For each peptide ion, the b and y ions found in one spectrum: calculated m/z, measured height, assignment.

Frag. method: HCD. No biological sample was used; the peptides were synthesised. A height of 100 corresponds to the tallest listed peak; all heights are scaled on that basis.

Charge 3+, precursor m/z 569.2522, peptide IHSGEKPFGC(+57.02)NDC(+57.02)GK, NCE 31
> 1182.503 2.4 "y10",
> 1054.408 51.9 "y9",
> 957.355 11.5 "y8",
> 810.287 25.2 "y7",
> 796.833 6.8 "y14++",
> 753.265 5.3 "y6",
> 728.303 100.0 "y13++",
> 684.787 13.2 "y12++",
> 671.796 3.3 "b12++",
> 593.235 4.9 "y5",
> 591.755 11.0 "y10++",
> 557.261 2.4 "b10++",
> 527.708 13.5 "y9++",
> 524.246 3.5 "b5",
> 479.192 2.0 "y4",
> 479.181 2.0 "y8++",
> 364.165 21.5 "y3",
> 338.182 5.9 "b3",
> 251.150 68.3 "b2",
> 204.134 9.5 "y2",
> 147.113 6.5 "y1"

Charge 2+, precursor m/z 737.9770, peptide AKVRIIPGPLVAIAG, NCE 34
> 1275.815 1.0 "y13",
> 1215.794 24.5 "b12",
> 1144.756 9.0 "b11",
> 1045.688 22.7 "b10",
> 932.604 0.9 "b9",
> 835.551 22.8 "b8",
> 794.477 2.5 "y9",
> 778.530 1.8 "b7",
> 700.461 2.7 "b14++",
> 681.477 38.2 "b6",
> 664.942 6.8 "b13++",
> 608.400 61.1 "b12++",
> 572.882 77.2 "b11++",
> 568.393 5.2 "b5",
> 523.348 100.0 "b10++",
> 466.806 58.2 "b9++",
> 455.309 4.0 "b4",
> 418.279 6.9 "b8++",
> 389.769 3.4 "b7++",
> 331.198 0.9 "y4",
> 260.160 4.3 "y3",
> 200.139 2.4 "b2",
> 147.076 5.3 "y2"

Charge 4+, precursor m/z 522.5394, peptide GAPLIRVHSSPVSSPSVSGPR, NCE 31
> 1018.579 10.1 "b10",
> 931.547 3.6 "b9",
> 873.442 3.6 "y9",
> 844.515 7.1 "b8",
> 786.928 8.6 "b16++",
> 786.410 2.7 "y8",
> 707.456 3.0 "b7",
> 699.378 29.6 "y7",
> 694.886 17.2 "b14++",
> 677.376 23.7 "y20+++",
> 651.370 10.5 "b13++",
> 607.854 24.0 "b12++",
> 602.326 46.3 "y6",
> 558.320 7.0 "b11++",
> 515.294 33.8 "y5",
> 509.793 16.5 "b10++",
> 466.277 2.4 "b9++",
> 452.287 1.1 "b5",
> 422.761 4.1 "b8++",
> 416.225 100.0 "y4",
> 393.709 0.7 "y8++",
> 350.193 41.1 "y7++",
> 339.203 2.3 "b4",
> 329.193 23.9 "y3",
> 272.172 4.1 "y2",
> 258.150 1.9 "y5++",
> 226.119 2.7 "b3",
> 208.616 1.9 "y4++",
> 175.119 3.7 "y1",
> 129.066 5.8 "b2"

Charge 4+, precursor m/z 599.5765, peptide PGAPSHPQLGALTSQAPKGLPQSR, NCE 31
> 1269.691 3.6 "y12",
> 1168.643 4.0 "y11",
> 1081.611 4.2 "y10",
> 1013.516 5.7 "b11",
> 993.548 2.3 "y19++",
> 953.553 16.5 "y9",
> 925.018 42.1 "y18++",
> 882.516 67.5 "y8",
> 876.492 10.6 "y17++",
> 812.462 53.5 "y16++",
> 785.463 11.8 "y7",
> 766.749 100.0 "y23+++",
> 757.392 10.4 "b16++",
> 755.920 61.4 "y15++",
> 747.741 20.2 "y22+++",
> 727.410 11.1 "y14++",
> 724.062 64.7 "y21+++",
> 721.873 6.0 "b15++",
> 691.891 18.3 "y13++",
> 691.711 2.7 "y20+++",
> 669.365 3.4 "b21+++",
> 662.701 14.4 "y19+++",
> 657.844 4.9 "b14++",
> 657.368 46.4 "y6",
> 644.315 4.8 "b7",
> 635.349 18.7 "y12++",
> 617.015 68.8 "y18+++",
> 614.328 9.5 "b13++",
> 599.320 91.7 "b19+++",
> 584.825 8.6 "y11++",
> 563.804 8.6 "b12++",
> 547.262 63.1 "b6",
> 541.309 2.6 "y10++",
> 507.262 18.7 "b11++",
> 504.283 4.2 "y15+++",
> 487.262 40.1 "y4",
> 477.280 7.9 "y9++",
> 471.743 5.7 "b10++",
> 443.233 9.3 "b9++",
> 441.761 44.3 "y8++",
> 410.203 7.2 "b5",
> 393.235 4.7 "y7++",
> 386.690 25.1 "b8++",
> 323.171 2.9 "b4",
> 274.135 7.6 "b6++",
> 262.151 2.9 "y2",
> 244.135 1.3 "y4++",
> 226.119 69.2 "b3",
> 175.119 12.8 "y1",
> 155.081 47.0 "b2"

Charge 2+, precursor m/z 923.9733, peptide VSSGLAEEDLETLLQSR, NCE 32
> 1660.839 5.7 "y15",
> 1516.785 7.0 "y13",
> 1403.701 100.0 "y12",
> 1332.664 84.5 "y11",
> 1203.622 70.8 "y10",
> 1074.579 54.9 "y9",
> 959.552 41.6 "y8",
> 846.468 47.3 "y7",
> 717.425 38.0 "y6",
> 644.325 8.3 "b7",
> 616.378 16.0 "y5",
> 515.282 5.5 "b6",
> 503.294 31.1 "y4",
> 444.245 11.5 "b5",
> 390.210 29.8 "y3",
> 331.161 13.5 "b4",
> 262.151 18.6 "y2",
> 187.108 9.7 "b2",
> 175.119 13.5 "y1"

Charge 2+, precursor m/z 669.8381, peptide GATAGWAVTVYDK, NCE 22
> 1210.610 5.3 "y11",
> 1192.563 2.4 "b12",
> 1109.563 29.6 "y10",
> 1077.536 2.8 "b11",
> 1038.526 100.0 "y9",
> 981.504 49.0 "y8",
> 914.473 3.3 "b10",
> 815.405 2.9 "b9",
> 795.425 69.7 "y7",
> 724.388 34.4 "y6",
> 714.357 10.9 "b8",
> 641.327 5.3 "y12++",
> 625.319 33.9 "y5",
> 615.289 10.6 "b7",
> 605.809 31.1 "y11++",
> 555.285 4.8 "y10++",
> 544.251 15.8 "b6",
> 524.271 10.9 "y4",
> 519.766 1.8 "y9++",
> 491.256 2.0 "y8++",
> 425.203 22.6 "y3",
> 358.172 15.2 "b5",
> 301.151 15.7 "b4",
> 262.140 8.9 "y2",
> 230.114 22.6 "b3",
> 147.113 3.5 "y1",
> 129.066 3.1 "b2"

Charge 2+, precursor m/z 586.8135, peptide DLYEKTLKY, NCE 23
> 991.546 16.1 "b8",
> 944.509 67.5 "y7",
> 863.451 37.3 "b7",
> 781.445 41.2 "y6",
> 750.367 11.1 "b6",
> 652.403 25.2 "y5",
> 649.319 5.1 "b5",
> 529.300 45.2 "y8++",
> 524.308 14.0 "y4",
> 521.224 14.6 "b4",
> 496.277 29.9 "b8++",
> 472.758 100.0 "y7++",
> 423.260 5.6 "y3",
> 392.182 21.0 "b3",
> 391.226 1.3 "y6++",
> 310.176 29.2 "y2",
> 229.118 63.7 "b2",
> 182.081 34.2 "y1"

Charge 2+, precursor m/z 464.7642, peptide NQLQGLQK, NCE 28
> 814.478 2.7 "y7",
> 782.416 0.6 "b7",
> 686.420 100.0 "y6",
> 654.357 1.6 "b6",
> 573.336 46.2 "y5",
> 541.273 1.2 "b5",
> 484.251 1.6 "b4",
> 445.277 39.8 "y4",
> 407.743 2.9 "y7++",
> 388.255 3.9 "y3",
> 356.193 16.0 "b3",
> 343.713 1.5 "y6++",
> 287.171 1.0 "y5++",
> 275.171 11.0 "y2",
> 243.109 55.5 "b2",
> 147.113 14.1 "y1"

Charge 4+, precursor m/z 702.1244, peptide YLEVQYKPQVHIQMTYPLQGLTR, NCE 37
> 1557.821 1.2 "y13",
> 1498.805 2.3 "b12",
> 1420.762 2.5 "y12",
> 1385.721 2.9 "b11",
> 1307.678 5.7 "y11",
> 1248.662 5.3 "b10",
> 1180.609 3.1 "b19++",
> 1179.619 4.5 "y10",
> 1149.594 1.3 "b9",
> 1087.083 0.9 "y18++",
> 1048.579 6.2 "y9",
> 1011.511 2.2 "b16++",
> 1005.551 1.1 "y17++",
> 947.531 7.4 "y8",
> 941.504 3.9 "y16++",
> 929.980 4.2 "b15++",
> 924.483 1.6 "b7",
> 881.476 2.7 "y22+++",
> 879.456 5.1 "b14++",
> 813.936 17.9 "b13++",
> 796.388 5.2 "b6",
> 784.468 79.2 "y7",
> 779.414 1.4 "y13++",
> 749.906 7.2 "b12++",
> 693.364 14.7 "b11++",
> 687.415 32.7 "y6",
> 633.324 7.5 "b5",
> 574.331 100.0 "y5",
> 542.959 2.5 "b13+++",
> 505.266 10.1 "b4",
> 446.272 66.2 "y4",
> 406.197 33.9 "b3",
> 392.737 18.3 "y7++",
> 389.251 6.8 "y3",
> 287.669 0.9 "y5++",
> 277.155 33.4 "b2",
> 276.167 9.5 "y2",
> 175.119 18.1 "y1"